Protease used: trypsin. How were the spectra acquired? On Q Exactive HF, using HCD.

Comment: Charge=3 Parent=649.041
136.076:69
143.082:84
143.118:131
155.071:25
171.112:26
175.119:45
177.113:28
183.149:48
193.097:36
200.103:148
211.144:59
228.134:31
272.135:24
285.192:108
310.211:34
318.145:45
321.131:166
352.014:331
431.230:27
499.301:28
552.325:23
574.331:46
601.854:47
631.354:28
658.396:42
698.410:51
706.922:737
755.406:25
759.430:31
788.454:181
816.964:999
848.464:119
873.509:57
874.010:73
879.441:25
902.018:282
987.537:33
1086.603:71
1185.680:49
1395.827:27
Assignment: AAGIGYPLVVRPSYVLGGR
Confidence: 0.99
Runners-up: none close
Modified residues: none
Formula: C90H145N25O23
Monoisotopic mass: 1944.0945 Da
Share of listed intensity explained: 80%
Bonds covered: 10 of 18
Precursor neutral mass: 1944.101 Da
Order not shown by the fragments: V10-R11, P12-G18
Matched peaks: 136.076: imm. Y, 143.082: b2, 143.118: int(GI-CO), 171.112: int(GI), 175.119: y1, 183.149: int(PL-CO), 200.103: b3, 211.144: int(PL), 228.134: int(GIG), 272.135: y3-NH3, 310.211: int(PLV), 318.145: int(GYP), 431.230: int(IGYP), 552.325: y10^2+, 601.854: y11^2+, 658.396: y12^2+, 698.410: y13-NH3^2+, 706.922: y13^2+, 788.454: y14^2+, 816.964: y15^2+, 848.464: y8, 873.509: y16^2+, 874.010: y16^2+ isotope, 902.018: y17^2+, 987.537: y9-NH3, 1086.603: y10-NH3, 1185.680: y11-NH3